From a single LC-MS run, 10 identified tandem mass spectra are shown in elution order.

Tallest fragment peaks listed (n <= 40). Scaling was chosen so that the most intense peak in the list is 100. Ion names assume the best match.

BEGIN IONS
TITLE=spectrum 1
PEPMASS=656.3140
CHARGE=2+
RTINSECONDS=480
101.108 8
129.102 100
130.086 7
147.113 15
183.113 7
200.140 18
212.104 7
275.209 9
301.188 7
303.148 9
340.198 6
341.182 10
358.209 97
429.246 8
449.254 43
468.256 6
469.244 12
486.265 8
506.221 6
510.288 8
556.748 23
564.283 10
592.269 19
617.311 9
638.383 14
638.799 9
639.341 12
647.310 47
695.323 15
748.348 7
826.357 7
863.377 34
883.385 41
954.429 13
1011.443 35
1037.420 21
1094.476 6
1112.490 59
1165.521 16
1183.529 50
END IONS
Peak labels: a1 101.108, y1-H2O 129.102, y1-NH3 130.086, y1 147.113, b2-NH3 183.113, b2 200.140, y2 275.209, b3 301.188, C[+71.0371]K internal 303.148, b4-H2O 340.198, b4-NH3 341.182, b4 358.209, b5 429.246, y3 449.254, b6-H2O 468.256, b6-NH3 469.244, b6 486.265, y9²⁺ 506.221, y10²⁺ 556.748, y4 564.283, y11²⁺ 592.269, b7 617.311, p-H2O²⁺ 647.310, y5 695.323, b8 748.348, y6 826.357, b9 863.377, y7 883.385, y8 954.429, y9 1011.443, b10 1037.420, y10-H2O 1094.476, y10 1112.490, b11 1165.521, y11 1183.529
First choice: KATGAGMMDC[+71.0371]KK (confidence 0.90)
Protein's organism: Cellulophaga lytica

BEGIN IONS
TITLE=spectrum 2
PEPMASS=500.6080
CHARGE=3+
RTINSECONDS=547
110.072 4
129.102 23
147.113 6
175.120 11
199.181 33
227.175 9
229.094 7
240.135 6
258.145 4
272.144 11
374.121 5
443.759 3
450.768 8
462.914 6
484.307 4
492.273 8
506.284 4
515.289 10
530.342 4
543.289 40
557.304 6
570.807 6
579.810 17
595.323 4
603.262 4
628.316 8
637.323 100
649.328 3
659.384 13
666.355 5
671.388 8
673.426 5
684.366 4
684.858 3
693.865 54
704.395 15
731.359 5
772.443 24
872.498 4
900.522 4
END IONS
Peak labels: y1 175.120, a2 199.181, b2 227.175, PAA internal 240.135, EK internal 258.145, DEE internal 374.121, y8²⁺ 450.768, y12³⁺ 462.914, y9-H2O²⁺ 506.284, y9²⁺ 515.289, y5 543.289, y10-H2O²⁺ 570.807, y10²⁺ 579.810, y11-H2O²⁺ 628.316, y11²⁺ 637.323, y6 671.388, y12-H2O²⁺ 684.858, y12²⁺ 693.865, y8 900.522
First choice: LLDEEKTKPAAER (confidence 0.99)
Mods: none
Calculated monoisotopic mass: 1498.7991 Da
Precursor error: +2.0 ppm
Protein's organism: Cellulophaga lytica
Order taken from the database: K6-T7, P9-E12

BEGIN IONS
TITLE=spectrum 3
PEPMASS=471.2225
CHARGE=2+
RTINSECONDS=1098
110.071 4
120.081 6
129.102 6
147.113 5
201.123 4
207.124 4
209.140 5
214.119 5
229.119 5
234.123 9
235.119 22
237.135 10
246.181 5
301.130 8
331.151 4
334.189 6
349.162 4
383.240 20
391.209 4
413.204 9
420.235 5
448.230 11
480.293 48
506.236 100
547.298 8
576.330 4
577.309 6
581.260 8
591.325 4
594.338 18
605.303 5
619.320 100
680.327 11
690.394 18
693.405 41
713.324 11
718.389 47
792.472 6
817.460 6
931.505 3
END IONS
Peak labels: F immonium 120.081, y1-H2O 129.102, y1 147.113, a2 234.123, y5 581.260, y6 680.327
First choice: NFVEMSSK (confidence 0.90)
Mods: none
Calculated monoisotopic mass: 940.4324 Da
Precursor error: -2.1 ppm
Protein's organism: Cellulophaga lytica
Order taken from the database: N1-F2, E4-S7
Probably mixed in: RYADLVVNPHVK, 3+, precursor 470.93. Ions: y2 246.181, y3 383.240, b3 391.209, y4 480.293, b4 506.236, y5 594.338, b5 619.320, y6 693.405, b6 718.389, y7 792.472, b7 817.460, b8 931.505

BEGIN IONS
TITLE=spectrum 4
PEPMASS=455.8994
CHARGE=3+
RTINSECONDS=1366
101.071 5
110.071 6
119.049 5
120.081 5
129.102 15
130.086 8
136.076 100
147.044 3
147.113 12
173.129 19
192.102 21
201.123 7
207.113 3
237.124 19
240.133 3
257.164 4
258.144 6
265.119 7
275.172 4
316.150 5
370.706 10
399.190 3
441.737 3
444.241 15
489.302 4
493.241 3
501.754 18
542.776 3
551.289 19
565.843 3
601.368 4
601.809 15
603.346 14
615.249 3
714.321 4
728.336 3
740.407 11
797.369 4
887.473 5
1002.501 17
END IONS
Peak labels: Q immonium 101.071, H immonium 110.071, F immonium 120.081, y1-H2O 129.102, y1-NH3 130.086, Y immonium 136.076, y1 147.113, TV-CO internal 173.129, TV internal 201.123, a2 237.124, y2-NH3 258.144, b2 265.119, y2 275.172, TVD internal 316.150, y6²⁺ 370.706, y7²⁺ 444.241, y4 489.302, y8-NH3²⁺ 493.241, y8²⁺ 501.754, y9-NH3²⁺ 542.776, y9²⁺ 551.289, y10²⁺ 601.809, y5 603.346, y6 740.407, y7 887.473, y8 1002.501
First choice: YTVDFHNTLQK (confidence 0.99)
Mods: none
Calculated monoisotopic mass: 1364.6725 Da
Precursor error: +2.9 ppm
Protein's organism: Cellulophaga lytica
Order taken from the database: T8-L9

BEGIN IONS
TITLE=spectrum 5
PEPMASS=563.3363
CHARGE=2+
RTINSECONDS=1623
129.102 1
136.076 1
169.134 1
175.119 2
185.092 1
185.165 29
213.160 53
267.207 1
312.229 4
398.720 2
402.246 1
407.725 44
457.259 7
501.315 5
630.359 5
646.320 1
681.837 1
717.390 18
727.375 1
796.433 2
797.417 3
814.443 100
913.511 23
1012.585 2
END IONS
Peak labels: y1 175.119, PS internal 185.092, a2 185.165, b2 213.160, b3 312.229, y7-H2O²⁺ 398.720, y3 402.246, y7²⁺ 407.725, y8²⁺ 457.259, y4 501.315, y5 630.359, y6 717.390, y7-H2O 796.433, y7-NH3 797.417, y7 814.443, y8 913.511, y9 1012.585
First choice: IVVPSEVNIR (confidence 0.99)
Mods: none
Calculated monoisotopic mass: 1124.6554 Da
Precursor error: +2.4 ppm
Protein's organism: Cellulophaga lytica
Order taken from the database: N8-I9

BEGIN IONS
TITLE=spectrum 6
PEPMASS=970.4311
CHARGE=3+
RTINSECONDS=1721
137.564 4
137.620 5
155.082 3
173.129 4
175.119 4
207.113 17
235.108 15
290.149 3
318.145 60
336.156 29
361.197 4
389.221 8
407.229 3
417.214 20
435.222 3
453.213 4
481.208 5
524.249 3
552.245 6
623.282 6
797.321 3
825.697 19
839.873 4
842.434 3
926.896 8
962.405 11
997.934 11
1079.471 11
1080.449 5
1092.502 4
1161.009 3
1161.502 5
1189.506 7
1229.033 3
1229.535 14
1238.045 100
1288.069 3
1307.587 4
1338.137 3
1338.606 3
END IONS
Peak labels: PG internal 155.082, y1 175.119, a2 207.113, b2 235.108, b3-H2O 318.145, b3 336.156, y2 361.197, a4 407.229, b4-H2O 417.214, b4 435.222, PGYY internal 481.208, PGYYA internal 552.245, PGYYAA internal 623.282, y15²⁺ 839.873, y16²⁺ 926.896, y17²⁺ 962.405, y18²⁺ 997.934, y19²⁺ 1079.471, y9 1092.502, y21²⁺ 1189.506, y22-H2O²⁺ 1229.033, y11 1307.587
First choice: SFTVPGYYAAC[+71.0371]GNAENTGC[+71.0371]NSGNKWR (confidence 0.90)
Protein's organism: Cellulophaga lytica

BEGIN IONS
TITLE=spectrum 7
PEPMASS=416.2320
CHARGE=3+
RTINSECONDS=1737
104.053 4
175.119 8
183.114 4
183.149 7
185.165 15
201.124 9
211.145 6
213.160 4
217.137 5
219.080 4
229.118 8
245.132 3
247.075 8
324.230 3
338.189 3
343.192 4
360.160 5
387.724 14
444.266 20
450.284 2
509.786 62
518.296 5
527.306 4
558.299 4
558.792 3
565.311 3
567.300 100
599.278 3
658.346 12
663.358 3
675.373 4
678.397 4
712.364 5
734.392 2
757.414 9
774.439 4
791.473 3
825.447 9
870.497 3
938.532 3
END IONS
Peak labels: M immonium 104.053, y1 175.119, LV-CO internal 185.165, a2 201.124, LV internal 213.160, ML-CO internal 217.137, DM-CO internal 219.080, b2 229.118, ML internal 245.132, DM internal 247.075, y5²⁺ 338.189, b3 360.160, y6²⁺ 387.724, y7²⁺ 444.266, y8²⁺ 509.786, y4-NH3 527.306, y9-H2O²⁺ 558.299, y9-NH3²⁺ 558.792, y9²⁺ 567.300, y5-NH3 658.346, y5 675.373, y6-NH3 757.414, y6 774.439, y7-NH3 870.497
First choice: IDMLVMVNRR (confidence 0.99)
Mods: none
Calculated monoisotopic mass: 1245.6686 Da
Precursor error: +4.5 ppm
Protein's organism: Cellulophaga lytica
Order taken from the database: M6-R9

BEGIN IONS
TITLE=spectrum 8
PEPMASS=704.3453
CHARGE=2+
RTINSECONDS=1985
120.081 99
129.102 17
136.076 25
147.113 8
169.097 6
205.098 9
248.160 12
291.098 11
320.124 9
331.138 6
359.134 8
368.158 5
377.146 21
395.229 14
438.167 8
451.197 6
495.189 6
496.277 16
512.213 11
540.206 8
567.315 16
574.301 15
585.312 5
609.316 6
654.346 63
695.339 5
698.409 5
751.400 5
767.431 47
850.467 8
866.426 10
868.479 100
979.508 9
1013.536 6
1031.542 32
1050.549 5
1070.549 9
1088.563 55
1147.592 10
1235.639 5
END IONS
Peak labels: F immonium 120.081, y1-H2O 129.102, Y immonium 136.076, y1 147.113, FG internal 205.098, y2 248.160, b3 320.124, b4-H2O 359.134, FGY internal 368.158, b4 377.146, y3 395.229, y4 496.277, a5 512.213, b5 540.206, y5 567.315, y11-H2O²⁺ 609.316, y6 654.346, p-H2O²⁺ 695.339, y7 767.431, y8-H2O 850.467, y8 868.479, y9-H2O 1013.536, y9 1031.542, y10-H2O 1070.549, y10 1088.563, y11 1235.639
First choice: GDFGYTISATFTK (confidence 0.99)
Mods: none
Calculated monoisotopic mass: 1406.6718 Da
Precursor error: +3.0 ppm
Protein's organism: Cellulophaga lytica
Order taken from the database: G1-D2
Probably mixed in: IFPAIDLTSSSTR, 2+, precursor 704.38. Ions: y7 751.400, y8 866.426, y9 979.508, y10 1050.549, y11 1147.592

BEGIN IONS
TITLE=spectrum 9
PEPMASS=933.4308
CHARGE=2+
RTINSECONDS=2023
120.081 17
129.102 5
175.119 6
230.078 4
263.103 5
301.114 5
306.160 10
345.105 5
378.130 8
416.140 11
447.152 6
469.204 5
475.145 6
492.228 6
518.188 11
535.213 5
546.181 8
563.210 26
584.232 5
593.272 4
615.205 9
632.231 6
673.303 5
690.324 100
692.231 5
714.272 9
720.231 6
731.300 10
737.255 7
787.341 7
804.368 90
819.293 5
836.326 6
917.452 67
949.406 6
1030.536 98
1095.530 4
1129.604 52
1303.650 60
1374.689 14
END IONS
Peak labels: F immonium 120.081, y1 175.119, DN internal 230.078, b2 263.103, DNA internal 301.114, y2 306.160, DDN internal 345.105, b3 378.130, DDNA internal 416.140, b4-NH3 475.145, y4 492.228, a5 535.213, b5-NH3 546.181, b5 563.210, y5 593.272, y6-NH3 673.303, y6 690.324, b6-NH3 720.231, b6 737.255, y7-NH3 787.341, y7 804.368, b7-NH3 819.293, b7 836.326, y8 917.452, b8 949.406, y9 1030.536, y10 1129.604, y11 1303.650, y12 1374.689
First choice: FDDNAC[+71.0371]VLLNPTGEMR (confidence 0.90)
Protein's organism: Cellulophaga lytica

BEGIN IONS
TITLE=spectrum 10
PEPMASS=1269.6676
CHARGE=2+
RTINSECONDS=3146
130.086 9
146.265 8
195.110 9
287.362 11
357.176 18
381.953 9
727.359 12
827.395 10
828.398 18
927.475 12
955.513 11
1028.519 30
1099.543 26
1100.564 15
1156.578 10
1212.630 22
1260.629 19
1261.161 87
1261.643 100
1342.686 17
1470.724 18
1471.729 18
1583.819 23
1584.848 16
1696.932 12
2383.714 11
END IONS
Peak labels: b3 357.176, y6 727.359, y7 828.398, y8 927.475, b8 955.513, y9 1028.519, y10 1099.543, b20-NH3²⁺ 1100.564, y11 1212.630, p-H2O²⁺ 1260.629, p-NH3²⁺ 1261.161, y13 1470.724, y13 13C 1471.729, y14 1583.819
First choice: QVEIDEKLLEEIATVTGGQYFR (confidence 0.90)
Mods: none
Calculated monoisotopic mass: 2537.3013 Da
Precursor error: +7.6 ppm
Protein's organism: Cellulophaga lytica
Order taken from the database: Q1-E3, I4-L8, G17-R22

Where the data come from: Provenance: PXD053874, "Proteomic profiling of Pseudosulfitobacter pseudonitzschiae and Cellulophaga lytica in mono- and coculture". Species in the dataset: Cellulophaga lytica and Pseudosulfitobacter pseudonitzschiae. Conditions of this sample: material: cells from agar colonies; medium: RMAR agar (1.2% agar). enzyme=trypsin. How were the spectra acquired? On Orbitrap Exploris 480, using HCD.